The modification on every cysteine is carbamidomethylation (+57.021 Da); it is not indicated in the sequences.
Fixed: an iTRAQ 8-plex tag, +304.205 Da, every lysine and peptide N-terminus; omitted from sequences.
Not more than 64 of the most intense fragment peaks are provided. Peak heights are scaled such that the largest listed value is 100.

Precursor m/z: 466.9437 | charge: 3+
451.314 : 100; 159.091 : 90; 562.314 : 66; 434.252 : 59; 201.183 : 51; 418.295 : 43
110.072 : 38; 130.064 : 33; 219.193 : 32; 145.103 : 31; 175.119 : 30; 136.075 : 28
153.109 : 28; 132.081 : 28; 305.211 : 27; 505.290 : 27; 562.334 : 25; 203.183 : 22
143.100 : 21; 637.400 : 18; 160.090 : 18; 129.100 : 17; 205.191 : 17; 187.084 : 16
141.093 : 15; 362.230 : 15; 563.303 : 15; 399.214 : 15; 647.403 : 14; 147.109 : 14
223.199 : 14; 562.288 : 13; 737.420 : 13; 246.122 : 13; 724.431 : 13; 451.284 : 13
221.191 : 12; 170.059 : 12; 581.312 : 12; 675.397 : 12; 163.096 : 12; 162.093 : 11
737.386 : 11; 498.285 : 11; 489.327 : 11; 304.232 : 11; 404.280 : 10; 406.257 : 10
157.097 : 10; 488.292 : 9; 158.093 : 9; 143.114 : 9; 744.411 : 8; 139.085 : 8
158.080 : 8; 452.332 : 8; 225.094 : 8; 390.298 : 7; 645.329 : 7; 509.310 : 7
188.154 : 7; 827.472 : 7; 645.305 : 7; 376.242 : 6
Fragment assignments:
451.314 y1 +K
637.400 y2 +W
724.431 y3 +S
434.252 b1 +E
505.290 b2 +A
562.314 b3 +G
675.397 b4 +L
744.411 b5-H2O
406.257 a1
647.403 a4
159.091 immonium W
305.211 cleaved tag
Possible peptides:
- EAGLSWK: secure, 99%
Theoretical neutral mass: 1397.8128 Da | Precursor mass error: -2.5 ppm | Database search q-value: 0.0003 | Precursor neutral mass: 1397.809 Da | Order not shown by the fragments: none

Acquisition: Sample: Felis catus. Sample details: time: 7 days post-infection. The digestion used trypsin. The instrument in this experiment was TripleTOF 5600.